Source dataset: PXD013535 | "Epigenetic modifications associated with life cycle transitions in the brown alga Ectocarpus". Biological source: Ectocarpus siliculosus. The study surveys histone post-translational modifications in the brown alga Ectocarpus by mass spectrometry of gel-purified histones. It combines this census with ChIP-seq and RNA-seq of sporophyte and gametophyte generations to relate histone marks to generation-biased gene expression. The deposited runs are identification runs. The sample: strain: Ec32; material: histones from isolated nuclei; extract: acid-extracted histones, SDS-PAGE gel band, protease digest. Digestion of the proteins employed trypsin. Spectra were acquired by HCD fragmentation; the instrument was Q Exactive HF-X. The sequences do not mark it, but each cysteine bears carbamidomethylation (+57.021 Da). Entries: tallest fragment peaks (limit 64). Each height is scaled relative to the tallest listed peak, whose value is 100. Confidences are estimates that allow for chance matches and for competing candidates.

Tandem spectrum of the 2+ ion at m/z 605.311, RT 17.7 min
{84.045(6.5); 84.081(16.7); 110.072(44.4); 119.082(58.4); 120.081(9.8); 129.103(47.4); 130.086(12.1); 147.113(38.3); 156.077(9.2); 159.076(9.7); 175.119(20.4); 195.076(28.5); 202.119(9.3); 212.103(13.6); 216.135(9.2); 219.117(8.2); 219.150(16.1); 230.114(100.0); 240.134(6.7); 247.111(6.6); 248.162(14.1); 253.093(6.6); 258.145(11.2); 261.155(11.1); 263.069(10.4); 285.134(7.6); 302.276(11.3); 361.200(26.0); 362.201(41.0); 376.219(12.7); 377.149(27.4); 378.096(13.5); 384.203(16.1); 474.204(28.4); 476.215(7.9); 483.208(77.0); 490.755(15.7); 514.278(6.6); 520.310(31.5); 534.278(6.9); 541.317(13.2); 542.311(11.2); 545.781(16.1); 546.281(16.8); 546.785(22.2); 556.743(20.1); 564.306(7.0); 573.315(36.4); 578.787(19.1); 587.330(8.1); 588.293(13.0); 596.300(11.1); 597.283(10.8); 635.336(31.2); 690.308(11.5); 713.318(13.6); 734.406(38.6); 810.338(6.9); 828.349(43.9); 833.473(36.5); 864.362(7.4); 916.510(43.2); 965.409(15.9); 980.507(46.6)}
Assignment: TQM[Oxidation]VVDGTSKK
How sure: 0.99
Modifications: oxidation on M3 | Chemical formula: C49H88N14O19S | Calculated mass: 1208.6071 Da | Share of listed intensity explained: 47% | Cleavages seen: 6 of 10 | Cleavage: one end was not made by the enzyme | Order taken from the database: T1-Q2, G7-K10
Interpreted peaks: [(230.114, "b2"), (129.103, "y1-18"), (980.507, "y9"), (916.510, "y9-64"), (734.406, "y7"), (147.113, "y1"), (833.473, "y8"), (573.315, "prec-64(2+)"), (520.310, "y5"), (635.336, "y6"), (377.149, "b3"), (546.785, "y10-17(2+) M+1"), (546.281, "y10-17(2+)"), (84.081, "imm K-17"), (545.781, "y10-18(2+)"), (490.755, "y9(2+)"), (212.103, "b2-18"), (130.086, "y1-17"), (690.308, "b6"), (596.300, "prec-18(2+)"), (202.119, "a2"), (476.215, "b4"), (84.045, "imm Q-17")]